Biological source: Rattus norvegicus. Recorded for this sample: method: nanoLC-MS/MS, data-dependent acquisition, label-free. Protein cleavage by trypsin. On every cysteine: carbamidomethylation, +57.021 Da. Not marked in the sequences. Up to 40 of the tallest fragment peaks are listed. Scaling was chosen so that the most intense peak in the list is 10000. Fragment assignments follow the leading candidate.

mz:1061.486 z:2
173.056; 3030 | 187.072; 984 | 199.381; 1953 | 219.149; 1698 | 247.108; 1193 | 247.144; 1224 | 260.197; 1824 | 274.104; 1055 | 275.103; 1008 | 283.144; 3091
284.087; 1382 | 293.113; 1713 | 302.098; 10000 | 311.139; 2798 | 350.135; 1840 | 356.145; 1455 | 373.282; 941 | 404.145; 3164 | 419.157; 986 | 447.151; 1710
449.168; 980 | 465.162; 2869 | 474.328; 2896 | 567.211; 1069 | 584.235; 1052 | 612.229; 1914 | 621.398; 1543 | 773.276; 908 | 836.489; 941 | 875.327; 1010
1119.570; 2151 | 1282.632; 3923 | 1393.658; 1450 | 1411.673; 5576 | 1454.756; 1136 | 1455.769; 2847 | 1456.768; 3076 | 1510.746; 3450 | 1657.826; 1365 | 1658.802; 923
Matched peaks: 173.056 [b2] | 187.072 [internal GE] | 219.149 [internal FV-CO] | 247.144 [internal FV] | 260.197 [y2] | 274.104 [a3] | 275.103 [internal EY-H2O] | 283.144 [internal YF-CO] | 284.087 [b3-H2O] | 293.113 [internal EY] | 302.098 [b3] | 311.139 [internal YF] | 350.135 [internal GEY] | 373.282 [y3] | 447.151 [b4-H2O] | 465.162 [b4] | 474.328 [y4] | 584.235 [a5] | 612.229 [b5] | 621.398 [y5] | 836.489 [y7] | 1119.570 [y10] | 1282.632 [y11] | 1393.658 [y12-H2O] | 1411.673 [y12] | 1510.746 [y13] | 1657.826 [y14]
Best hit: DGEYFVEYD[Dehydrated]GENTFTILK (65%) / DGEYFVEYDGE[Dehydrated]NTFTILK (20%)
Positional isomers that this scan does not fully resolve.
Observed mass: 2120.957 Da